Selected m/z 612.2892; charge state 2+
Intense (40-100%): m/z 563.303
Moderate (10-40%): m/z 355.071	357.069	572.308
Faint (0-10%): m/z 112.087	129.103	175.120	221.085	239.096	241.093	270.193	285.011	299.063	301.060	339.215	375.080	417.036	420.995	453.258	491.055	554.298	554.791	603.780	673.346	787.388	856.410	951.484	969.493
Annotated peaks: -
Best candidate: unassigned

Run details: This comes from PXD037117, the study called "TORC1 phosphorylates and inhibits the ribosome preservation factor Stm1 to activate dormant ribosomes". Species in the dataset: Saccharomyces cerevisiae and Homo sapiens. Conditions of this sample: extract: phosphopeptides (Fe(III)-IMAC enrichment). Acquisition instrument: Orbitrap Fusion Lumos.